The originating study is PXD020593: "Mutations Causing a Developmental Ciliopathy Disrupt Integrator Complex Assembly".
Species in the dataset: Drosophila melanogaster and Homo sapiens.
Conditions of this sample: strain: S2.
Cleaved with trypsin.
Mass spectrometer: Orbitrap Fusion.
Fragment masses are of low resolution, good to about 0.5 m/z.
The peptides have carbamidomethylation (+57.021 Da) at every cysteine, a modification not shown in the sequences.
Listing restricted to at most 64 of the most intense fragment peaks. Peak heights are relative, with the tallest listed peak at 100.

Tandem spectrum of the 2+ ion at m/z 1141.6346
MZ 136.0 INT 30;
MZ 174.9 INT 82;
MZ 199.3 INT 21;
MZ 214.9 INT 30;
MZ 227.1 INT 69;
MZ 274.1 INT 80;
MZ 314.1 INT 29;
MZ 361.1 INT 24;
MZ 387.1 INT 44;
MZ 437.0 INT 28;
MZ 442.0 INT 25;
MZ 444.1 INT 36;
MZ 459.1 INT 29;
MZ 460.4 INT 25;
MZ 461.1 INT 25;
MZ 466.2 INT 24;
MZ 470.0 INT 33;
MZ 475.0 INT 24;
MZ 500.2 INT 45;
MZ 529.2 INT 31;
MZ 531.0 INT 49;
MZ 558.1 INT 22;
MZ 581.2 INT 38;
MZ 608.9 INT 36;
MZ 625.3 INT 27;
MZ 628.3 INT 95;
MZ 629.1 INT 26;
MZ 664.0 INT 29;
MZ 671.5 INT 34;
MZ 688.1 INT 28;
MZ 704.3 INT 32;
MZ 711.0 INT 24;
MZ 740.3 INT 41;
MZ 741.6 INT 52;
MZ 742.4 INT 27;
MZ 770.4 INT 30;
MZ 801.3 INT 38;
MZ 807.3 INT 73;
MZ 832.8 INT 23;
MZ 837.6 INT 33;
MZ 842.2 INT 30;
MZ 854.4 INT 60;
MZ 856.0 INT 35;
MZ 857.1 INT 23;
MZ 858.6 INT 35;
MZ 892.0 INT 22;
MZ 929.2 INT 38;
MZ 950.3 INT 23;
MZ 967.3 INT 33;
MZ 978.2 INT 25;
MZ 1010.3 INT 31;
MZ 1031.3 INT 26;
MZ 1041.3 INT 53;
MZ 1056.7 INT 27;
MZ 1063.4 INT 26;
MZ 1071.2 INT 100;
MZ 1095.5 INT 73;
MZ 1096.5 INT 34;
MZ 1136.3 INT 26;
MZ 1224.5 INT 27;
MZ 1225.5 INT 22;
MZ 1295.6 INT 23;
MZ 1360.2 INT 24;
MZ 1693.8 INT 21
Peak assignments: 174.9 y1 +R, 274.1 y2 +V, 387.1 y3 +L, 500.2 y4 +L, 628.3 y5 +Q, 741.6 y6 +L, 854.4 y7 +L, 967.3 y8 +L, 1095.5 y9 +Q, 1224.5 y10 +E, 1295.6 y11 +A, 978.2 y17^2, 227.1 b2 +LL, 1693.8 y15-H2O, 199.3 a2, 629.1 y5 isotope, 1096.5 y9 isotope, 1225.5 y10 isotope
Best candidate: LLTENDATEAEQLLLQLLVR - 99%
Error: +0.8 ppm; Intensity explained: 36%; Bond coverage: 13 of 19; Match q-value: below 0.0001; Species: Drosophila melanogaster; Neutral mass: 2281.255 Da